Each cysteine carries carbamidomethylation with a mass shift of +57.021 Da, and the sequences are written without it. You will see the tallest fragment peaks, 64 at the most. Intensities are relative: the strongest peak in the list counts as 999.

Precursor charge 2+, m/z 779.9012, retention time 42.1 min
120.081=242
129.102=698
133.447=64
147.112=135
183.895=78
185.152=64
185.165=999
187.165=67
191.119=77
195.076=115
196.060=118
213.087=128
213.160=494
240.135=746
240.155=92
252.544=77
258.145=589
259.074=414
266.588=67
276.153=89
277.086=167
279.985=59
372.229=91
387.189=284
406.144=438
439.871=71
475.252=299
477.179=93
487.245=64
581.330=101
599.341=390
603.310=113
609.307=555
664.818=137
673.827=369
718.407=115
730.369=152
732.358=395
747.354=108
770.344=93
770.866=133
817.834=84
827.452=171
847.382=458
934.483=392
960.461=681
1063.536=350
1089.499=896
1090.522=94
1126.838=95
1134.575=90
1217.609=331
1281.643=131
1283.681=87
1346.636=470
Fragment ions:
147.112	y1 +K
276.153	y2 +E
475.252	y4 +AQ
603.310	y5 +Q
732.358	y6 +E
847.382	y7 +D
960.461	y8 +L
1089.499	y9 +E
1217.609	y10 +K
609.307	y10(2+)
1346.636	y11 +E
673.827	y11(2+)
730.369	y12(2+) +I
213.160	b2 +VI
599.341	b5 +EKE
827.452	b7 +LD
129.102	y1-18
258.145	y2-18
387.189	y3-17
664.818	y11-18(2+)
581.330	b5-18
185.165	a2
Peptide matches: {"VIEKELDEQAQEK": "firm"}
Chemical formula: C66H111N17O26
Calculated monoisotopic mass: 1557.7886 Da
Mass error: -0.5 ppm
Observed mass: 1557.788 Da
Probably mixed in: EM(ox)FAETDETVNKK/2 at m/z 779.36, with b2 277.086, y6 718.407, y8 934.483, y9 1063.536, y11 1281.643

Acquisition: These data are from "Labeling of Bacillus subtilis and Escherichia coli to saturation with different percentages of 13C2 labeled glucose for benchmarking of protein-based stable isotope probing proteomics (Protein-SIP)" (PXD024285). Species in the dataset: Escherichia coli and Bacillus subtilis subsp. subtilis 6051-HGW. The sample: strain: ATCC 6051; material: cells; medium: Bacillus minimal medium with glucose; treatment: glucose-2-13C labeling; dose: 0% 13C2 glucose (natural abundance). Peptides were produced with trypsin as the protease. Mass spectrometer Q Exactive Plus, fragmentation HCD.